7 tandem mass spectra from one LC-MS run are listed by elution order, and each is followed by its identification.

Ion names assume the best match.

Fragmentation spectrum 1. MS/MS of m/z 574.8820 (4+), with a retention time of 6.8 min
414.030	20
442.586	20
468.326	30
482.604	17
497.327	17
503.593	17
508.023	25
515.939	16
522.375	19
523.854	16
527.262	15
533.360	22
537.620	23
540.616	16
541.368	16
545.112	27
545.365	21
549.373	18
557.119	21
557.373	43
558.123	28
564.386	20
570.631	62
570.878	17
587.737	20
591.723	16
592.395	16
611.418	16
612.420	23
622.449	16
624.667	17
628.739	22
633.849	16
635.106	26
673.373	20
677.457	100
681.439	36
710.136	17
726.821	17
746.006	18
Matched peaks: {"681.439": "y12++", "497.327": "y13+++ +K", "591.723": "y16+++ +LVA", "710.136": "y19+++ +VKK", "557.119": "y20++++ +P", "468.326": "b9++", "677.457": "b19+++", "570.631": "precursor-NH3++++", "557.373": "y20++++ isotope", "570.878": "precursor-NH3++++ isotope"}
Top candidate: APVKKLVAKGGKKKKQVLKFT [90%]
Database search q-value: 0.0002

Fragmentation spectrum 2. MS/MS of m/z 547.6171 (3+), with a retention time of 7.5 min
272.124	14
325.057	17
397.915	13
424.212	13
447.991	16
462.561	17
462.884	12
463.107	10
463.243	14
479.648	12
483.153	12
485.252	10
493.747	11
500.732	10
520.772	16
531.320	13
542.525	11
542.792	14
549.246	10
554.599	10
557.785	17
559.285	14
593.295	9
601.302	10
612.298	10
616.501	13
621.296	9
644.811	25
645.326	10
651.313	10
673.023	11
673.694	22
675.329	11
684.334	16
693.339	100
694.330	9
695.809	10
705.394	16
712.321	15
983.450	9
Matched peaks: {"531.320": "y4", "557.785": "y9++", "601.302": "y10++ +S", "644.811": "y11++ +S", "693.339": "y12++ +P", "462.561": "y12+++", "500.732": "y8-NH3++", "684.334": "y12-H2O++", "675.329": "b13-NH3++", "272.124": "internal PSS"}
Top candidate: AALPSSPQDQDKKQQ [90%]
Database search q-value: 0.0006

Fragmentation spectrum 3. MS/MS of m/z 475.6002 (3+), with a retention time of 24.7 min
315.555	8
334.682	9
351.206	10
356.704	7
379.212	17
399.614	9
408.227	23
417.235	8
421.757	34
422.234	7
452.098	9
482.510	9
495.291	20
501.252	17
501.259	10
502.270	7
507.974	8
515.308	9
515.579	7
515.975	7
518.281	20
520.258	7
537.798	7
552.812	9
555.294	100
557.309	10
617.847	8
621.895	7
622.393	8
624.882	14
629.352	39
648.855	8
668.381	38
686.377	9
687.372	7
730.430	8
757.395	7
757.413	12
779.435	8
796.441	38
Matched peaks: {"351.206": "y3 +GFK", "408.227": "y4 +G", "555.294": "y5 +F", "668.381": "y6 +I", "796.441": "y8 +GA", "501.259": "b4", "629.352": "b5 +K", "686.377": "b6 +G", "757.413": "b7 +A", "379.212": "b7++", "537.798": "b10++ +IFG", "557.309": "b11-H2O++"}
Top candidate: GRTWKGAIFGGFK [99%]
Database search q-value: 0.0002

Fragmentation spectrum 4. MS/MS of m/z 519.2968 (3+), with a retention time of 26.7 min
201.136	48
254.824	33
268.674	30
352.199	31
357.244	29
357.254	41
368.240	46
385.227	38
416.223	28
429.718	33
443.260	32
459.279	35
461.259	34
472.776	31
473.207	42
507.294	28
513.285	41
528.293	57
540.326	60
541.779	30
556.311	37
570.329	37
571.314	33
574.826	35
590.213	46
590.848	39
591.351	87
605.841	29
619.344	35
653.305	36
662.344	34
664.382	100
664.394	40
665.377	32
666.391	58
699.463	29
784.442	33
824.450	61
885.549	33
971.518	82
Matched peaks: {"357.254": "y3 +PLK", "885.549": "y8", "540.326": "y10++ +GH", "590.848": "y11++ +T", "664.382": "y12++ +F", "443.260": "y12+++", "653.305": "b6-H2O", "541.779": "b10-H2O++", "513.285": "precursor-H2O+++"}
Top candidate: EVFTGHMGKLVPLK [90%]
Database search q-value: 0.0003

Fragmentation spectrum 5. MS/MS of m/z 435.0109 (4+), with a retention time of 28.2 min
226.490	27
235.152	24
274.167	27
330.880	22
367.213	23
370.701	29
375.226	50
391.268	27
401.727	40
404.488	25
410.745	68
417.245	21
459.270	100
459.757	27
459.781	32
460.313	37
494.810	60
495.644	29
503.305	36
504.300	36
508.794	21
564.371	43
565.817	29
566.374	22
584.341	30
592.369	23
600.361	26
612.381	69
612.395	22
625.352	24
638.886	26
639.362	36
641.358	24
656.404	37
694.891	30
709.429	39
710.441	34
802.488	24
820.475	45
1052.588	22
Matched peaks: {"460.313": "y4", "820.475": "b7", "410.745": "b7++", "274.167": "b7+++", "459.270": "b8++ +P", "508.794": "b9++ +V", "565.817": "b10++ +N", "639.362": "b11++ +F", "802.488": "y7-H2O", "694.891": "b12-NH3++"}
Top candidate: AHKLRVDPVNFKLLS [90%]
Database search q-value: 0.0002

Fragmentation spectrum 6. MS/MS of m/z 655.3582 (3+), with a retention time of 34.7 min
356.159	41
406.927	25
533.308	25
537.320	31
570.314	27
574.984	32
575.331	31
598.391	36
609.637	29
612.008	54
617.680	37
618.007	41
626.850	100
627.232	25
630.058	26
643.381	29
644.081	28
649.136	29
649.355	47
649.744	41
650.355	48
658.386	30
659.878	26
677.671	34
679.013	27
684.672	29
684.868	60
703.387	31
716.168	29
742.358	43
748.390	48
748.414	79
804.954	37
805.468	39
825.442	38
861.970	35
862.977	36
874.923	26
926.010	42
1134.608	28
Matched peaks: {"742.358": "y8", "570.314": "y12++", "626.850": "y13++ +L", "748.414": "y15++ +KD", "804.954": "y16++ +L", "861.970": "y17++ +N", "574.984": "y17+++", "926.010": "y18++ +Q", "356.159": "b3 +(ac)-AQN", "825.442": "b7", "649.355": "precursor-H2O+++"}
Top candidate: (ac)-AQNLKDLAGRLPAGPRGMG [90%]
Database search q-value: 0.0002

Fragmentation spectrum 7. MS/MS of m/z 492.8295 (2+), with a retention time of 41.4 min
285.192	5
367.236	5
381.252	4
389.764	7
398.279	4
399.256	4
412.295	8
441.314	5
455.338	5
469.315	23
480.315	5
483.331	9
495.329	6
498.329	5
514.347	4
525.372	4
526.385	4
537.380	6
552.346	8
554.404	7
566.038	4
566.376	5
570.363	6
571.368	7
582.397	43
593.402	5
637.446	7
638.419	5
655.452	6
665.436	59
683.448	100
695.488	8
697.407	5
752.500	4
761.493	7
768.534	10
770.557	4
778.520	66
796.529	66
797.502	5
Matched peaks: {"398.279": "b4", "469.315": "b5 +A", "582.397": "b6 +L", "683.448": "b7 +T", "796.529": "b8 +L", "498.329": "y5-H2O", "381.252": "b4-NH3", "665.436": "b7-H2O", "778.520": "b8-H2O", "389.764": "b8-H2O++", "554.404": "a6", "655.452": "a7", "768.534": "a8", "412.295": "internal KLVA"}
Top candidate: GKLVALTLLG [98%]
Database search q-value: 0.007

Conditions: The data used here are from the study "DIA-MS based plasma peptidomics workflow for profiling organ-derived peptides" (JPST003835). organism=Mus musculus. The study builds a DIA-MS peptidomics workflow for mouse plasma, using organ-derived peptides to make empirical spectral libraries. Peptide extracts from plasma and eleven organs were acquired by DDA and DIA, used to build libraries, and then applied to plasma DIA data. Endogenous peptide extraction from mouse plasma (6 µL equivalent) and organs (400 µg equivalent); timsTOF HT LC-MS with DDA and DIA acquisition; some liver DDA runs compare precursor charge ranges 1-5 and 2-5. Sample details: material: liver; extract: endogenous peptide extract. Peptides analyzed as is, no protease digest. Spectra from timsTOF HT.